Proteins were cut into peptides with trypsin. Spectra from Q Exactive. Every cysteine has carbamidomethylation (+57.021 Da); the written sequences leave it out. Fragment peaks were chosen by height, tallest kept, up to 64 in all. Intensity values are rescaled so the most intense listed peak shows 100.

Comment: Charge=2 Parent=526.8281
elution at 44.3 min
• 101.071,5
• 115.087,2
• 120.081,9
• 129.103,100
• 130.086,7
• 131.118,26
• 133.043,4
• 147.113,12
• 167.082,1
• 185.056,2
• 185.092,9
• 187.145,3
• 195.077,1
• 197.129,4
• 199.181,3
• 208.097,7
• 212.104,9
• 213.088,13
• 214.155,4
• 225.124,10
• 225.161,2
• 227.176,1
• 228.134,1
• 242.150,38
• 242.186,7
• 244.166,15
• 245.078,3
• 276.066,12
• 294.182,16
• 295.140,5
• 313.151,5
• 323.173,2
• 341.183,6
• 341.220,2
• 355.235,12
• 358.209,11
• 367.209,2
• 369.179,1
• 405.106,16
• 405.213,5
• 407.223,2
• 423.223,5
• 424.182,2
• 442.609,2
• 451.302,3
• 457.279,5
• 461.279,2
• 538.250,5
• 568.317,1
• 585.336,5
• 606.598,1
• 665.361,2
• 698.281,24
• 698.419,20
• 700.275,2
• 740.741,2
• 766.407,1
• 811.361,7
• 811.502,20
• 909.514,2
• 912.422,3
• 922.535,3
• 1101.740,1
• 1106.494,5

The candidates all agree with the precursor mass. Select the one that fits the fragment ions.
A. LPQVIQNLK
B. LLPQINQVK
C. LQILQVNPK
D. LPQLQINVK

Chosen: C (LQILQVNPK). How many b and y ions does each candidate match? 1 for A, 2 for B, 9 for C and 1 for D.

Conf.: secure, 99%
Peak annotations: 147.113 = y1 | 244.166 = y2 | 358.209 = y3 | 457.279 = y4 | 585.336 = y5 | 698.419 = y6 | 811.502 = y7 | 242.150 = b2 | 355.235 = b3 | 129.103 = y1-H2O | 130.086 = y1-NH3 | 341.183 = y3-NH3 | 922.535 = y8-NH3 | 225.124 = b2-NH3 | 214.155 = a2 | 341.220 = internal LQV | 101.071 = immonium Q